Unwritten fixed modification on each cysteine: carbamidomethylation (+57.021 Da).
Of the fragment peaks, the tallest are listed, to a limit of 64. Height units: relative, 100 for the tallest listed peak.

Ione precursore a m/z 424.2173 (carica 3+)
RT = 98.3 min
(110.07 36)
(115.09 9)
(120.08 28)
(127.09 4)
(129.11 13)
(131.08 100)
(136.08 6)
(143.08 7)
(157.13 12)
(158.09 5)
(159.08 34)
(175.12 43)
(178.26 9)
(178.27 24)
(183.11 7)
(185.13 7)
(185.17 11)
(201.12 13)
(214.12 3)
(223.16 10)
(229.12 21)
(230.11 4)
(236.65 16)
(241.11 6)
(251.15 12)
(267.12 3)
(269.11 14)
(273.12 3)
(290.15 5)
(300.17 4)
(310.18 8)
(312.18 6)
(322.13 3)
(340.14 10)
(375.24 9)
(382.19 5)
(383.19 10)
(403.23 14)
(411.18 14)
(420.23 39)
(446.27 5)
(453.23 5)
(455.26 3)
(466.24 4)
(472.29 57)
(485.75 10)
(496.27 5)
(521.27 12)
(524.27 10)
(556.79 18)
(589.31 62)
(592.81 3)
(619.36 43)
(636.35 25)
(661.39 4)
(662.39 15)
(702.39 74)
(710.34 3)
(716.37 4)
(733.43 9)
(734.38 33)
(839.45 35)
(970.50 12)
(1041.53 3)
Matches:
- SAAAMHLWLDR	99%
Modifications: none; Molecular formula: C56H87N17O15S; Calculated monoisotopic mass: 1269.6288 Da; Mass error: +1.0 ppm; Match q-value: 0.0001; Measured neutral mass: 1269.630 Da; Order not shown by the fragments: S1-A2
Fragment ions: 110.07 (imm(H)); 115.09 (int. AA-CO); 131.08 (a2); 143.08 (int. AA); 158.09 (y1-NH3); 159.08 (b2); 175.12 (y1); 214.12 (int. AAA); 223.16 (int. HL-CO); 230.11 (b3); 241.11 (int. MH-CO); 251.15 (int. HL); 269.11 (int. MH); 273.12 (y2-NH3); 290.15 (y2); 300.17 (int. LW); 340.14 (int. AMH); 382.19 (int. MHL); 403.23 (y3); 411.18 (int. AAMH); 420.23 (y6++); 453.23 (int. AMHL); 485.75 (y7++); 521.27 (y8++); 556.79 (y9++); 589.31 (y4); 702.39 (y5); 839.45 (y6); 970.50 (y7); 1041.53 (y8)
Another precursor seems to contribute: IDFPISR/2 at m/z 424.24, with 229.12 (b2); 375.24 (y3); 472.29 (y4); 619.36 (y5); 734.38 (y6)

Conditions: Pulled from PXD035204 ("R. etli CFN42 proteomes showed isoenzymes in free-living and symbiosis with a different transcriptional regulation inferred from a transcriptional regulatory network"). This sample is of Rhizobium etli CFN 42 origin. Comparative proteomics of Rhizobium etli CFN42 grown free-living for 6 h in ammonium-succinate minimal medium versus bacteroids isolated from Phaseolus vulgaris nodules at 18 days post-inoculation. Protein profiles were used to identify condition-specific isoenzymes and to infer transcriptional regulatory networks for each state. Conditions of this sample: strain: CFN42; material: free-living cells; setting: free-living culture; time: 6 h growth; medium: minimal medium with ammonium chloride and succinate. The protein sample was treated with trypsin for digestion. The peptide ions were fragmented by HCD; the mass spectrometer was LTQ.